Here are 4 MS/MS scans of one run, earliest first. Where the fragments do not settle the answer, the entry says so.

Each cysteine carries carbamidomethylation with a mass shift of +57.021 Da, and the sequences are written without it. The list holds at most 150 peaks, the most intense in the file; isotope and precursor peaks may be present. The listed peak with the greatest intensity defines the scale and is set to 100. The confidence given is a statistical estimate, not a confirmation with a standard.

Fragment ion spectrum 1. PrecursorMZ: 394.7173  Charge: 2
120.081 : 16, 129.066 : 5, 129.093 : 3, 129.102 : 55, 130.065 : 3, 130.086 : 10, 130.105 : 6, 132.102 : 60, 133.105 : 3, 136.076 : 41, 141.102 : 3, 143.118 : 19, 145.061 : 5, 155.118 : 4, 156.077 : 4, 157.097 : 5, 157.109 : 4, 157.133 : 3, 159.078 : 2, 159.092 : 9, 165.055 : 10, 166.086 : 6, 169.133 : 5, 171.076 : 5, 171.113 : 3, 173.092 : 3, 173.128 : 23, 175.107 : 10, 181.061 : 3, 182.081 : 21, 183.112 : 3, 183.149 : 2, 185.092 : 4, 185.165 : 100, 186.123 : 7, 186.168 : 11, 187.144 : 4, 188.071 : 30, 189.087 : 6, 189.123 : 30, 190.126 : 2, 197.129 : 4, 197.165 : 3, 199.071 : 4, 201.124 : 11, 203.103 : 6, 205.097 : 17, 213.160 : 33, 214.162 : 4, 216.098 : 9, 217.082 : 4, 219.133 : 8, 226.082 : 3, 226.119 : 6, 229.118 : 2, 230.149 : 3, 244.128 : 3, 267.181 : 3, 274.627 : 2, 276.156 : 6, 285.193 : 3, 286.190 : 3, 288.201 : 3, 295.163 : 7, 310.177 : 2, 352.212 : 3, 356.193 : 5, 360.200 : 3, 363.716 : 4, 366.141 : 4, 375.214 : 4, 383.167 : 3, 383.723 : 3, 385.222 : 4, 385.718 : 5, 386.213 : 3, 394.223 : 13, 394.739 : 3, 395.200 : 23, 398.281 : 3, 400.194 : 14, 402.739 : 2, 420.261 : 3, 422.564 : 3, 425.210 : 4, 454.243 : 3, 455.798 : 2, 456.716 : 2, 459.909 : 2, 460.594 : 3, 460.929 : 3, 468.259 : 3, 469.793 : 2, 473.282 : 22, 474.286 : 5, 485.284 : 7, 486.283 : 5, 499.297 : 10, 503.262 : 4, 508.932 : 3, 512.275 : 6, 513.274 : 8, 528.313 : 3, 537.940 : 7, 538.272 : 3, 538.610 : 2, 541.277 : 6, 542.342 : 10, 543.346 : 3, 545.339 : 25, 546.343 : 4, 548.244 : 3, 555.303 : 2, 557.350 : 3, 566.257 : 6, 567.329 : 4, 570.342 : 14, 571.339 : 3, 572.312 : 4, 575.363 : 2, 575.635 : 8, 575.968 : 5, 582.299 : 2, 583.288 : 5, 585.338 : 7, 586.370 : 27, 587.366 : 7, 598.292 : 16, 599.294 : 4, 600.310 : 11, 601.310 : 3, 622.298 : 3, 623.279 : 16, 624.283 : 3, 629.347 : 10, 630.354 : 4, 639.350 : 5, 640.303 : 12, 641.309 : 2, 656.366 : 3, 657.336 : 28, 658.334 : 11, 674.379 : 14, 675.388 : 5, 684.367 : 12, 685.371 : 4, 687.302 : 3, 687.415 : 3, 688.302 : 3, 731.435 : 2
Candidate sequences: {"NERISGL": "98%"}
Peak labels: [(132.102, "y(1)"), (189.123, "y(2)"), (276.156, "y(3)"), (545.339, "y(5)"), (674.379, "y(6)"), (400.194, "b(3)"), (513.274, "b(4)"), (600.310, "b(5)"), (657.336, "b(6)"), (171.113, "y(2)-H2O"), (528.313, "y(5)-NH3"), (656.366, "y(6)-H2O"), (226.082, "b(2)-H2O"), (383.167, "b(3)-NH3"), (582.299, "b(5)-H2O"), (583.288, "b(5)-NH3"), (640.303, "b(6)-NH3"), (216.098, "a(2)"), (485.284, "a(4)"), (572.312, "a(5)"), (133.105, "y(1) M+1"), (190.126, "y(2) M+1"), (546.343, "y(5) M+1"), (601.310, "b(5) M+1"), (641.309, "b(6)-NH3 M+1"), (658.334, "b(6) M+1")]

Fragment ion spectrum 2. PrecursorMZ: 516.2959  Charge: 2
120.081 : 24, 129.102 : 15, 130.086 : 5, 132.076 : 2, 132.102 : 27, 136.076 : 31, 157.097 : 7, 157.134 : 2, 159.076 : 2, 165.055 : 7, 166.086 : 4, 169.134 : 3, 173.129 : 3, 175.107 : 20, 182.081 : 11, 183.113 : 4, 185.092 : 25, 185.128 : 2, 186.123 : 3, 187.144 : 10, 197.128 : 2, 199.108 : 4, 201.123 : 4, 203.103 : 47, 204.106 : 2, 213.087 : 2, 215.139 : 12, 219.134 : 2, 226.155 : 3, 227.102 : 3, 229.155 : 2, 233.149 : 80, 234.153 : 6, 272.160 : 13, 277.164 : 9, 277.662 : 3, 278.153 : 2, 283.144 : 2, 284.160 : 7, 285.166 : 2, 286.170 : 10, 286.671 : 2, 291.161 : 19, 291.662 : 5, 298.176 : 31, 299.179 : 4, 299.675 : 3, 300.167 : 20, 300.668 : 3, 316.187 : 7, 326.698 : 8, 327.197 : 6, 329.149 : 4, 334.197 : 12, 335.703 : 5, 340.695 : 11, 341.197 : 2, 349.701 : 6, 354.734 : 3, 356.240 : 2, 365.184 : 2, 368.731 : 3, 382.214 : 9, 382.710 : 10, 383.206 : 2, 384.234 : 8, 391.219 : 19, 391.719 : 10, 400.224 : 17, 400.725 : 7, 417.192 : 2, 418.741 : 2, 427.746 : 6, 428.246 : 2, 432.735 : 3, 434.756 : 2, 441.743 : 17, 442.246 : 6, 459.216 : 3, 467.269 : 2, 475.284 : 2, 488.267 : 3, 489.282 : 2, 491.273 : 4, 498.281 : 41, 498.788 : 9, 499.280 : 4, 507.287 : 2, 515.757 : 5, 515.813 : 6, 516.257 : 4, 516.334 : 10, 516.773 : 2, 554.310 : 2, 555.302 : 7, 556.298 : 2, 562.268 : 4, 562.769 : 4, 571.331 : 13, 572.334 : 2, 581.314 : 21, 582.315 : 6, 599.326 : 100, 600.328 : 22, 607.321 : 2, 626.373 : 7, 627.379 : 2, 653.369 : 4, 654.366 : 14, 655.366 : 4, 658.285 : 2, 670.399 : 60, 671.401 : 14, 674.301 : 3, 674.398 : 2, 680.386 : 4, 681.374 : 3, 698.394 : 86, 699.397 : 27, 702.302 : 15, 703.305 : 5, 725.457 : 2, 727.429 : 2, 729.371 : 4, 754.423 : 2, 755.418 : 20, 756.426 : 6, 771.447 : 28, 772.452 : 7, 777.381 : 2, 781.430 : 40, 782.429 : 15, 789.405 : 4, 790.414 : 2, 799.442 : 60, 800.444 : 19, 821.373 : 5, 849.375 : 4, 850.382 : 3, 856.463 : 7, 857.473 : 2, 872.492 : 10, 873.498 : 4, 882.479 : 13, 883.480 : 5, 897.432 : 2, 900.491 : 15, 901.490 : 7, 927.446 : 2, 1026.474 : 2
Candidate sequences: {"RAGVNTVTTL": "95%"}
Peak labels: [(132.102, "y(1)"), (233.149, "y(2)"), (334.197, "y(3)"), (384.234, "b(4)"), (498.281, "b(5)"), (599.326, "b(6)"), (300.167, "b(6)(2+)"), (698.394, "b(7)"), (349.701, "b(7)(2+)"), (799.442, "b(8)"), (400.224, "b(8)(2+)"), (900.491, "b(9)"), (215.139, "y(2)-H2O"), (316.187, "y(3)-H2O"), (581.314, "b(6)-H2O"), (291.161, "b(6)-H2O(2+)"), (680.386, "b(7)-H2O"), (681.374, "b(7)-NH3"), (340.695, "b(7)-H2O(2+)"), (781.430, "b(8)-H2O"), (391.219, "b(8)-H2O(2+)"), (882.479, "b(9)-H2O"), (441.743, "b(9)-H2O(2+)"), (356.240, "a(4)"), (571.331, "a(6)"), (670.399, "a(7)"), (771.447, "a(8)"), (872.492, "a(9)"), (507.287, "parent-H2O(2+)"), (129.102, "GV-CO internal"), (157.097, "GV internal"), (173.129, "TV-CO internal"), (175.107, "TT-CO internal"), (183.113, "TV-H2O internal"), (185.092, "TT-H2O internal"), (201.123, "TV internal"), (203.103, "TT internal"), (204.106, "TT internal M+1"), (234.153, "y(2) M+1"), (291.662, "b(6)-H2O(2+) M+1"), (300.668, "b(6)(2+) M+1"), (341.197, "b(7)-H2O(2+) M+1"), (391.719, "b(8)-H2O(2+) M+1"), (400.725, "b(8)(2+) M+1"), (442.246, "b(9)-H2O(2+) M+1"), (499.280, "b(5) M+1"), (572.334, "a(6) M+1"), (582.315, "b(6)-H2O M+1"), (600.328, "b(6) M+1"), (671.401, "a(7) M+1"), (699.397, "b(7) M+1"), (772.452, "a(8) M+1"), (782.429, "b(8)-H2O M+1"), (800.444, "b(8) M+1"), (873.498, "a(9) M+1"), (883.480, "b(9)-H2O M+1"), (901.490, "b(9) M+1")]

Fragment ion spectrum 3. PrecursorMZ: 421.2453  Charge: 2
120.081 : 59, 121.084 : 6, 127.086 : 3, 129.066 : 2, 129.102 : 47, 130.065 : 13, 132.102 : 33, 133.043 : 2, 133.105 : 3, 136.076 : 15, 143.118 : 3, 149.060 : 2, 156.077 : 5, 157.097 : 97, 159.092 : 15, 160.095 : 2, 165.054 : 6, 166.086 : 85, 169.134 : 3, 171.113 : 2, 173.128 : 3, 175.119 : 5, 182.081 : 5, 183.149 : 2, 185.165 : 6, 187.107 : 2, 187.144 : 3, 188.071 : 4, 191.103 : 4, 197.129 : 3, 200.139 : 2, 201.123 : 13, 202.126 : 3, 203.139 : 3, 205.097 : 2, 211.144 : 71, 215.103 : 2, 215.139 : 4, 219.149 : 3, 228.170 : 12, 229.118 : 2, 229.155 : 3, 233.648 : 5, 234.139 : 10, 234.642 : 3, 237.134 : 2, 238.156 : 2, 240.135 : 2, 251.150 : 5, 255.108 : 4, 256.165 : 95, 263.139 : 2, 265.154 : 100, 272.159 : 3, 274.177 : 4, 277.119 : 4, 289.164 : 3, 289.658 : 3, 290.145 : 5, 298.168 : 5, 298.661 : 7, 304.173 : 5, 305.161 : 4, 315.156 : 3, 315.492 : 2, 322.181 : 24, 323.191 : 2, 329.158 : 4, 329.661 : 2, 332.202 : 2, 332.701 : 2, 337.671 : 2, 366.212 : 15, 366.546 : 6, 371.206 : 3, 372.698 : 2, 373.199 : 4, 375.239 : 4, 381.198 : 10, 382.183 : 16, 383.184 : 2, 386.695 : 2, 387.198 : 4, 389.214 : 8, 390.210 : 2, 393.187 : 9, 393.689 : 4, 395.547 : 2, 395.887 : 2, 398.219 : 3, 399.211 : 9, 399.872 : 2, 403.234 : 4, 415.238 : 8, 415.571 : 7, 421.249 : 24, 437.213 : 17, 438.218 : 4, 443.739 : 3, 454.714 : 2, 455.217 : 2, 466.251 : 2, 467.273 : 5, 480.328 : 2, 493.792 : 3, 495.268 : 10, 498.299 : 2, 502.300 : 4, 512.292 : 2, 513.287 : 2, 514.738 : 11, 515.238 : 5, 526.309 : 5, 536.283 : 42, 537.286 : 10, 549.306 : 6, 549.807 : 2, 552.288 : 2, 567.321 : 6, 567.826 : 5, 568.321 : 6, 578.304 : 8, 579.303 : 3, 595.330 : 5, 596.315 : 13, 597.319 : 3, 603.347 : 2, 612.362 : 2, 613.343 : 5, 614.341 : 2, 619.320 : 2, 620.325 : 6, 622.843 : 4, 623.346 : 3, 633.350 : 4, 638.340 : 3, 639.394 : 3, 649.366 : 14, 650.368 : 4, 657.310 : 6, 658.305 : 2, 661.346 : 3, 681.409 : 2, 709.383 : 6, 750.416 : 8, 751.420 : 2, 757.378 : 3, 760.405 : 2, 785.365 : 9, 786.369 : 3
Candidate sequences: no confident match

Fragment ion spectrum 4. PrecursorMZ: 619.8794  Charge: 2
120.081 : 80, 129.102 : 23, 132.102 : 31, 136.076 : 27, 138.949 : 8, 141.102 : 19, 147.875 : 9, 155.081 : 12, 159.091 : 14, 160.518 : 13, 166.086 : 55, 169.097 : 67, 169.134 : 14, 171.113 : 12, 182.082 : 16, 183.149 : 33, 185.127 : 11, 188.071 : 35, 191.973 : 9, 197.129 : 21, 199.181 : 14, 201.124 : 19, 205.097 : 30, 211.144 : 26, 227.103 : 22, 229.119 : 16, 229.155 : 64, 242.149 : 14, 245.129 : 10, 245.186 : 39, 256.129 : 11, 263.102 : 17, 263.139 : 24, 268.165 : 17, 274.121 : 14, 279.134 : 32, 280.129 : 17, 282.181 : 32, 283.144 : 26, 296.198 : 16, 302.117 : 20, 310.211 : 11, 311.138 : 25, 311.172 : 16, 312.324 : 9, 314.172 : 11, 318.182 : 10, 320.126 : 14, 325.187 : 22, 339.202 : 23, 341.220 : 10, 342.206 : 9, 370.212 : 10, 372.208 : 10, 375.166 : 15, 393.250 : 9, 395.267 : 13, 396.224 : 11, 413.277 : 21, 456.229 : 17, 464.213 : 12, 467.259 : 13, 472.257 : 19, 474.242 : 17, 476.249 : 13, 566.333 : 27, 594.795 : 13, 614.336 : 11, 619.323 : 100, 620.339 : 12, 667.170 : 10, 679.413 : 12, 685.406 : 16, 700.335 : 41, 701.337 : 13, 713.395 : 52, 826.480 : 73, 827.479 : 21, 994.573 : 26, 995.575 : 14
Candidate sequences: {"FPVQAAVIPALL": "98%"}
Peak labels: [(132.102, "y(1)"), (245.186, "y(2)"), (413.277, "y(4)"), (245.129, "b(2)"), (472.257, "b(4)"), (614.336, "b(6)"), (713.395, "b(7)"), (826.480, "b(8)"), (994.573, "b(10)"), (395.267, "y(4)-H2O"), (685.406, "a(7)"), (242.149, "AAV internal"), (282.181, "IPA internal"), (310.211, "VIP internal"), (325.187, "PVQ internal"), (396.224, "PVQA internal"), (467.259, "PVQAA internal"), (566.333, "PVQAAV internal"), (120.081, "F immonium"), (827.479, "b(8) M+1"), (995.575, "b(10) M+1")]

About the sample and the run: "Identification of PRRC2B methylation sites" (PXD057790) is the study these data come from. The sample comes from Homo sapiens. Sample details: strain: HEK 293T; extract: chymotrypsin digest. For digestion, chymotrypsin was used. Precursors were fragmented using HCD; instrument: Q Exactive.